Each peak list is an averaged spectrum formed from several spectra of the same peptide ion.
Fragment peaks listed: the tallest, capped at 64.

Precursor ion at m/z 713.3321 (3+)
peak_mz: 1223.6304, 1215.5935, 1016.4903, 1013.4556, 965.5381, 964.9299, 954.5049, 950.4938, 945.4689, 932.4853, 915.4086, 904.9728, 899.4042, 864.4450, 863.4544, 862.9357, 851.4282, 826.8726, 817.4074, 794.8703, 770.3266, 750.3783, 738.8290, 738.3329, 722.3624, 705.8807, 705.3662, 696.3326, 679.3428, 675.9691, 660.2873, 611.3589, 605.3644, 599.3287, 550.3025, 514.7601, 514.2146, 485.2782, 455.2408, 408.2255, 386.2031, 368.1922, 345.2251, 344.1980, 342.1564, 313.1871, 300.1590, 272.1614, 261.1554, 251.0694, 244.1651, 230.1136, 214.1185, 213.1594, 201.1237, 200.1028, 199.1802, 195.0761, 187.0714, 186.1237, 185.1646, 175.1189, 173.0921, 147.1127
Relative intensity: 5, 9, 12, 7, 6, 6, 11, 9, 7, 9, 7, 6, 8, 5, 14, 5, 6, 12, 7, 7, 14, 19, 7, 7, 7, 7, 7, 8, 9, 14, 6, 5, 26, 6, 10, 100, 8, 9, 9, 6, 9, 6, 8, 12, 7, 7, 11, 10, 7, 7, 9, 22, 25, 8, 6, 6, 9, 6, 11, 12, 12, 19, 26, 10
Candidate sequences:
  TAVN(deam)VIGYTDSTGGHDLNM(ox)R | 0.90
Modifications: deamidation on N4 and oxidation on M19
Intensity explained: 19%
Backbone bonds with an ion: 7 of 19
Taxon: Escherichia coli
Order not shown by the fragments: T1-A2, N4-V5, G7-Y8, T9-T12, G13-M19
Ions assigned: 175.1189 = y1 | 915.4086 = y8 | 660.2873 = y12^2 | 770.3266 = y14^2 | 826.8726 = y15^2 | 173.0921 = b2 | 272.1614 = b3 | 485.2782 = y4-CH4SO | 738.3329 = y14-CH4SO^2 | 794.8703 = y15-CH4SO^2 | 244.1651 = a3 | 738.8290 = y14-CH4SO^2 M+1

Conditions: The sample was sourced from Escherichia coli. Fragmentation: HCD.